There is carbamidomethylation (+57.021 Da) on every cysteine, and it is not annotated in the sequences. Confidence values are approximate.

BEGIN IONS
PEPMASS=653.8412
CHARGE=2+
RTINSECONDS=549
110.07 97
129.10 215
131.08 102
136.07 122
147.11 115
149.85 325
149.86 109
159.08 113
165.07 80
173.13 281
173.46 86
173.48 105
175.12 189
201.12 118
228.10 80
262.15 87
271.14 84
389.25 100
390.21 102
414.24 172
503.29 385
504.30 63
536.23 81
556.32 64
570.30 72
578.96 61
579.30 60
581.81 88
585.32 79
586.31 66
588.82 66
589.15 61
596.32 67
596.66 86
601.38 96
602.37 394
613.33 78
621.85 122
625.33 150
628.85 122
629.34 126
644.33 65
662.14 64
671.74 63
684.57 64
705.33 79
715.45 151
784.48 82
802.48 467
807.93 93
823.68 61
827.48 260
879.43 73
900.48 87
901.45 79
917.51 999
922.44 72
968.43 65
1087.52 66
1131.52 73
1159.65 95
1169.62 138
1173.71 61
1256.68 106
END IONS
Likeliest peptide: M(ox)K(gg)DSLVLQSR (confidence 99%)
Chemical formula: C53H95N17O19S
Monoisotopic mass: 1305.6711 Da
Precursor error: -2.5 ppm
Intensity explained: 38%
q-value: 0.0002
From protein: Probable cytosolic iron-sulfur protein assembly protein CIAO1 (Ciao1, Q99KN2)
Residues: 1-10
Species: Mus musculus
Neutral mass: 1305.668 Da
Order not fixed by the main ion series: none
Interpreted peaks:
175.12,y1
262.15,y2
390.21,y3
503.29,y4
602.37,y5
621.85,precursor-CH4SO++
705.33,b5
715.45,y6
784.48,y7-H2O
802.48,y7
900.48,y8-NH3
917.51,y8
1159.65,y9

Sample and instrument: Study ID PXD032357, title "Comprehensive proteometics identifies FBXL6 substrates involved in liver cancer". This one is from Mus musculus. The sample: material: liver tissue; health: tumour-adjacent tissue. Digestion of the proteins employed trypsin. The instrument was Orbitrap Fusion, and the fragmentation method was HCD.